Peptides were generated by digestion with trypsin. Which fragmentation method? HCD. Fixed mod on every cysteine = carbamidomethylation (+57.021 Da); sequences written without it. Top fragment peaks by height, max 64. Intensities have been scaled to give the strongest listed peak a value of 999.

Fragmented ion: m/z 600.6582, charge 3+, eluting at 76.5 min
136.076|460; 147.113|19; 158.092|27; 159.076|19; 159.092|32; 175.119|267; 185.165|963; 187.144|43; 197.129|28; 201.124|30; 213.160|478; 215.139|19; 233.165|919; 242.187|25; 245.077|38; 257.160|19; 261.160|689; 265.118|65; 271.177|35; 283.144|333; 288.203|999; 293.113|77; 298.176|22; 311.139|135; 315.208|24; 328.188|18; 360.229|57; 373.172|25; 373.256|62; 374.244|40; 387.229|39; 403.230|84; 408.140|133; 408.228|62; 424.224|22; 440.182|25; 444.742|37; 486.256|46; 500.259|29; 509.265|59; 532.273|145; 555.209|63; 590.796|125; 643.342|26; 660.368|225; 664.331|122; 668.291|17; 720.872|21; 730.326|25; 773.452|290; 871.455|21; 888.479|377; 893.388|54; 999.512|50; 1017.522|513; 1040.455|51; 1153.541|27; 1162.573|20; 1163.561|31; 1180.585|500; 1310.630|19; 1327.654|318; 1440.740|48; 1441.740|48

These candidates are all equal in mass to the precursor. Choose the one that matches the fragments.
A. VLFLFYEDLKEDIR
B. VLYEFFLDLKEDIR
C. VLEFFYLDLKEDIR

The peptide is VLFLFYEDLKEDIR (A). Matched b and y ions: 19 for A, 10 for B and 10 for C.

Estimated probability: 99%
Assigned peaks: {"y1": 175.12, "y2": 288.20, "y3": 403.23, "y4": 532.27, "y5": 660.37, "y6": 773.45, "y6++": 387.23, "y7": 888.48, "y7++": 444.74, "y8": 1017.52, "y8++": 509.27, "y9": 1180.59, "y9++": 590.80, "y10": 1327.65, "y10++": 664.33, "y11": 1440.74, "y11++": 720.87, "b2": 213.16, "b3": 360.23, "y1-NH3": 158.09, "y2-NH3": 271.18, "y5-NH3": 643.34, "y7-NH3": 871.46, "y8-H2O": 999.51, "y8-H2O++": 500.26, "y9-H2O": 1162.57, "y9-NH3": 1163.56, "y10-NH3": 1310.63, "a2": 185.17, "int LF-CO": 233.17, "int LK": 242.19, "int ED": 245.08, "int LF": 261.16, "int YE-CO": 265.12, "int FY-CO": 283.14, "int YE": 293.11, "int FY": 311.14, "int KED": 373.17, "int LFL": 374.24, "int YED": 408.14, "int FLF": 408.23, "int LFY": 424.22, "int FYE": 440.18, "int EDLK": 486.26, "int FYED": 555.21, "Y immonium": 136.08, "y11 13C": 1441.74}